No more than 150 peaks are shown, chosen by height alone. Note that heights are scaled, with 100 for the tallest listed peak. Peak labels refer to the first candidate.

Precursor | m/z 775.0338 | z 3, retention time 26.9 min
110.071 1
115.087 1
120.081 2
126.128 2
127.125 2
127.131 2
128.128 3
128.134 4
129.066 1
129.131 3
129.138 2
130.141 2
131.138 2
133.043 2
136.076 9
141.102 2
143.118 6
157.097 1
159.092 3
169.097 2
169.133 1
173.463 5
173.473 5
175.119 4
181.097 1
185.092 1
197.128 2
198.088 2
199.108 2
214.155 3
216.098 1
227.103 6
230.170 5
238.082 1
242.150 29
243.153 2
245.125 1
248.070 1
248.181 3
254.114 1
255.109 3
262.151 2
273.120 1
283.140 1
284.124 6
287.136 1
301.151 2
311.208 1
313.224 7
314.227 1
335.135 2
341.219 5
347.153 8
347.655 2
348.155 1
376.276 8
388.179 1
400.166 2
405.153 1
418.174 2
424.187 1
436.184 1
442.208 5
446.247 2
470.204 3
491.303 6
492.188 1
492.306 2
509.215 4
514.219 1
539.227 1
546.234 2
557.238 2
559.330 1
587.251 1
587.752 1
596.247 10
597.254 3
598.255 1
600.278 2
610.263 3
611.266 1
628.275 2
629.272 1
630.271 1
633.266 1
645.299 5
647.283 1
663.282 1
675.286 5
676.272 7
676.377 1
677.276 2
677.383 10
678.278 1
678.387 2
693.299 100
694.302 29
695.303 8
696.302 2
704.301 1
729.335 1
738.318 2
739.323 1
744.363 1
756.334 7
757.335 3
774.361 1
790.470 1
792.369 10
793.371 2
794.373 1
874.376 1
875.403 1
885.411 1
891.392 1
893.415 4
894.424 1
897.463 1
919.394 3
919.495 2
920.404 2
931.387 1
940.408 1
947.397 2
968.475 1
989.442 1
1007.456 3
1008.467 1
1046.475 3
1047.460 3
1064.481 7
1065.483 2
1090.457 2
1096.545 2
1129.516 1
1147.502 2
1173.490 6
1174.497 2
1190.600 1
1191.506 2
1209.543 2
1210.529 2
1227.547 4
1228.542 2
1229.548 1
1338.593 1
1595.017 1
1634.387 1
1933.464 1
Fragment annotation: y1 +R at 175.12, y2 +S at 262.15, y4 +SC[Carbamidomethyl] at 509.22, y4^2+ at 255.11, y5 +S at 596.25, y6 +P at 693.30, y6^2+ at 347.15, y7 +V at 792.37, y8 +T at 893.42, y9 +N at 1007.46, y10 +G at 1064.48, y11 +Y at 1227.55, b3 +AGI at 242.15, b4 +V at 341.22, b11 at 1096.55, y2-NH3 at 245.13, y3-NH3 at 405.15, y4-NH3 at 492.19, y6-H2O at 675.29, y6-NH3 at 676.27, y7-NH3^2+ at 388.18, y8-H2O at 875.40, y9-H2O at 989.44, y10-H2O at 1046.48, y10-NH3 at 1047.46, y11-H2O at 1209.54, y11-NH3 at 1210.53, a3 at 214.16, a4 at 313.22, int(PS-CO) at 157.10, int(VP-CO) at 169.13, int(PS) at 185.09, int(VP) at 197.13, int(NT-H2O) at 198.09, int(PE-CO) at 199.11, int(NT) at 216.10, int(PE) at 227.10, int(SC[Carbamidomethyl]) at 248.07, int(GNT) at 273.12, int(PEG) at 284.12, int(SAQ) at 287.14, int(YGN) at 335.14, int(YGNT) at 436.18, int(PEGW) at 470.20, int(PEGWS) at 557.24, int(PEGWSA) at 628.28, imm. C(cam) at 133.04, imm. Y at 136.08, imm. W at 159.09, reporter at 126.13, reporter at 127.13, reporter at 127.13, reporter at 128.13, reporter at 128.13, reporter at 129.13, reporter at 129.14, reporter at 130.14, reporter at 131.14, b3 isotope at 243.15, a4 isotope at 314.23, y6^2+ isotope at 347.66, y6^2+ 2nd isotope at 348.16, y5 isotope at 597.25, y5 2nd isotope at 598.26, y6-NH3 isotope at 677.28, y6-NH3 2nd isotope at 678.28, y6 isotope at 694.30, y6 2nd isotope at 695.30, y6 3rd isotope at 696.30, y7 isotope at 793.37, y7 2nd isotope at 794.37, y8 isotope at 894.42, y9 isotope at 1008.47, y10 isotope at 1065.48, y11 isotope at 1228.54, y11 2nd isotope at 1229.55
Peptide candidates:
1. AGIVPEGWSAQYGNTVPSSC[Carbamidomethyl]SR, probability 99%
Modifications: carbamidomethylation on C20 | Elemental formula: C99H151N29O34S | Theoretical neutral mass: 2322.0699 Da | Precursor error: +4.2 ppm | Share of listed intensity explained: 70% | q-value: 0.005 | Protein match: Glucoamylase (CTHT_0002240, G0RZA2) | Taxon: Chaetomium thermophilum | Neutral mass: 2322.080 Da | Order not fixed by the main ion series: A1-I3, P5-Q11, S19-C20

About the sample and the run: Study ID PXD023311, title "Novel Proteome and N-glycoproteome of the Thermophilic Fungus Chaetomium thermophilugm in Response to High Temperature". Sample from Thermochaetoides thermophila. Experimental condition: strain: CGMCC 3.17990; material: mycelium; medium: CCM medium; time: 3 days growth; temperature: 30, 50 and 55 °C mixed in one TMT set; fraction: 4. The digesting enzyme was trypsin. Run on Q Exactive Plus, fragmented with HCD.